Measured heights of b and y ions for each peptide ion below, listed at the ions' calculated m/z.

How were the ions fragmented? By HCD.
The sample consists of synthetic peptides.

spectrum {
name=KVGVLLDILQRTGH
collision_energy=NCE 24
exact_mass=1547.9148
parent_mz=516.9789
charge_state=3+
156.08;16 [y1] 213.10;6 [y2] 228.17;11 [b2] 299.66;6 [y5++] 314.15;6 [y3] 356.20;11 [y6++] 363.23;2 [b7++] 384.26;5 [b4]
412.74;39 [y7++] 419.77;2 [b8++] 470.25;18 [y4] 476.32;2 [b9++] 497.34;6 [b5] 526.80;11 [y9++] 583.34;20 [y10++] 598.31;34 [y5]
610.43;2 [b6] 618.40;7 [b11++] 632.87;2 [y11++] 661.38;100 [y12++] 668.92;4 [b12++] 697.43;19 [b13++] 710.92;77 [y13++] 725.46;31 [b7]
824.47;4 [y7] 838.54;16 [b8] 939.50;7 [y8] 951.62;2 [b9] 1052.58;3 [y9]
}

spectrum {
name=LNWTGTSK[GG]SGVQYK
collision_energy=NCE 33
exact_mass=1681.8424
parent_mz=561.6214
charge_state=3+
147.11;23 [y1] 228.13;49 [b2] 310.18;37 [y2] 341.18;4 [y6++] 414.21;6 [b3] 438.23;24 [y3] 462.25;7 [y7++] 505.77;11 [y8++]
515.26;2 [b4] 537.30;8 [y4] 556.29;6 [y9++] 584.80;8 [y10++] 594.32;41 [y5] 635.33;21 [y11++] 673.33;3 [b6] 681.36;100 [y6]
728.36;17 [y12++] 785.39;7 [y13++] 923.49;18 [y7] 1010.53;20 [y8] 1111.57;8 [y9] 1168.60;39 [y10] 1269.64;18 [y11]
}

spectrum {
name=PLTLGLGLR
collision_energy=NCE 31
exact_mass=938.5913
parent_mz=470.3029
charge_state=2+
175.12;6 [y1] 211.14;27 [b2] 312.19;15 [b3] 345.22;5 [y3] 425.28;1 [b4] 458.31;5 [y4] 515.33;41 [y5] 628.41;28 [y6]
729.46;100 [y7] 842.55;28 [y8]
}

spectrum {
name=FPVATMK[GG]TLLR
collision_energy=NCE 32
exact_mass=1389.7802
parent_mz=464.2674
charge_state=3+
175.12;23 [y1] 245.13;16 [b2] 288.20;24 [y2] 372.74;6 [y5++] 401.29;36 [y3] 415.23;9 [b4] 438.26;7 [y6++] 488.78;4 [y7++]
502.33;100 [y4] 516.28;9 [b5] 524.30;3 [y8++] 573.84;2 [y9++] 622.36;7 [y10++] 647.32;6 [b6] 744.47;22 [y5] 875.51;9 [y6]
976.56;13 [y7] 1047.60;18 [y8] 1146.67;3 [y9]
}

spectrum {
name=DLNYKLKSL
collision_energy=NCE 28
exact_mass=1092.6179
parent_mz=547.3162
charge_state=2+
132.10;18 [y1] 219.13;96 [y2] 229.12;73 [b2] 343.16;56 [b3] 347.23;29 [y3] 376.24;4 [y6++] 433.26;80 [y7++] 438.25;7 [b7++]
460.31;29 [y4] 481.77;56 [b8++] 489.80;51 [y8++] 506.22;22 [b4] 588.41;53 [y5] 634.32;9 [b5] 747.40;53 [b6] 751.47;62 [y6]
865.51;100 [y7] 875.50;40 [b7] 962.53;7 [b8]
}

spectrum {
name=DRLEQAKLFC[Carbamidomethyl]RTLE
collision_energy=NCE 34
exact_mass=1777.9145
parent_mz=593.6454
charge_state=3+
148.06;52 [y1] 272.14;6 [b2] 321.66;7 [b5++] 357.18;2 [b6++] 385.22;5 [b3] 413.20;5 [y6++] 421.23;4 [b7++] 469.74;6 [y7++]
477.77;61 [b8++] 514.26;36 [b4] 518.29;12 [y4] 533.79;14 [y8++] 569.31;5 [y9++] 633.34;5 [y10++] 642.32;43 [b5] 678.32;52 [y5]
709.37;4 [b11++] 713.36;73 [b6] 754.40;5 [y12++] 759.90;4 [b12++] 816.44;5 [b13++] 825.39;100 [y6] 841.45;27 [b7] 938.48;65 [y7]
1066.57;6 [y8]
}

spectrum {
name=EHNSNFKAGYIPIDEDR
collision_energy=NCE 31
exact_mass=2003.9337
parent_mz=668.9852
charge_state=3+
175.12;8 [y1] 267.11;13 [b2] 290.15;5 [y2] 372.68;26 [y6++] 381.15;3 [b3] 419.19;8 [y3] 429.22;1 [y7++] 534.22;10 [y4]
574.76;4 [b10++] 582.23;3 [b5] 631.30;4 [b11++] 638.83;2 [y11++] 647.30;7 [y5] 729.30;8 [b6] 744.35;100 [y6] 812.90;2 [y14++]
857.44;8 [y7] 869.92;13 [y15++] 1020.50;4 [y8] 1077.52;12 [y9] 1148.56;15 [y10] 1261.60;3 [b11]
}

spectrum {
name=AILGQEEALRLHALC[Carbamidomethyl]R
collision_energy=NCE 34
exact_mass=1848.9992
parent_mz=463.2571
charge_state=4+
175.12;10 [y1] 185.13;27 [b2] 298.21;1 [b3] 328.67;3 [y5++] 335.15;4 [y2] 370.55;1 [y9+++] 448.23;7 [y3] 463.26;12 [y7++]
499.26;2 [y12+++] 518.27;8 [y13+++] 519.27;19 [y4] 519.80;13 [y8++] 555.32;38 [y9++] 555.97;4 [y14+++] 619.84;54 [y10++] 656.33;8 [y5]
684.36;87 [y11++] 741.38;2 [b7] 748.39;20 [y12++] 769.41;11 [y6] 776.90;100 [y13++] 833.45;2 [y14++]
}

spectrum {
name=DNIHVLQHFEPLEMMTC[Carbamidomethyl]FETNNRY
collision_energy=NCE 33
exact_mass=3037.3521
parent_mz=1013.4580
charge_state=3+
182.08;4 [y1] 230.08;51 [b2] 338.18;4 [y2] 343.16;7 [b3] 452.23;26 [y3] 479.25;48 [b8++] 480.22;60 [b4] 552.23;4 [y8++]
552.78;25 [b9++] 566.27;18 [y4] 579.29;50 [b5] 617.30;100 [b10++] 665.83;55 [b11++] 667.32;46 [y5] 692.37;27 [b6] 722.37;34 [b12++]
786.89;93 [b13++] 796.36;43 [y6] 820.43;44 [b7] 852.41;27 [b14++] 903.39;7 [y14++] 917.93;5 [b15++] 943.43;49 [y7] 957.49;26 [b8]
1103.46;47 [y8] 1109.97;4 [y17++] 1186.53;3 [b19++] 1204.51;56 [y9] 1233.60;47 [b10] 1335.55;20 [y10] 1466.59;10 [y11]
}

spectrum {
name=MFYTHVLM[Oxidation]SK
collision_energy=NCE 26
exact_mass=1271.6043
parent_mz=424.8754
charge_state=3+
147.11;4 [y1] 234.14;6 [y2] 279.12;6 [b2] 340.65;2 [b5++] 365.70;35 [y6++] 381.18;7 [y3] 416.22;33 [y7++] 494.26;20 [y4]
497.75;61 [y8++] 571.29;100 [y9++] 593.33;19 [y5] 730.39;18 [y6] 831.44;17 [y7] 994.50;1 [y8]
}

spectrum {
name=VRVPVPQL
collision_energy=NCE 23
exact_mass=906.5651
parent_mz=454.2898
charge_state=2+
132.10;6 [y1] 260.16;2 [y2] 324.71;8 [b6++] 355.25;2 [b3] 357.21;40 [y3] 388.74;17 [b7++] 551.37;100 [b5] 776.48;14 [b7]
}

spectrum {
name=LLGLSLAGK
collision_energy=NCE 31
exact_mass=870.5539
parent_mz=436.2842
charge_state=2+
147.11;4 [y1] 204.13;13 [y2] 227.18;15 [b2] 275.17;23 [y3] 284.20;6 [b3] 388.26;8 [y4] 475.29;17 [y5] 588.37;7 [y6]
645.39;100 [y7] 758.48;26 [y8]
}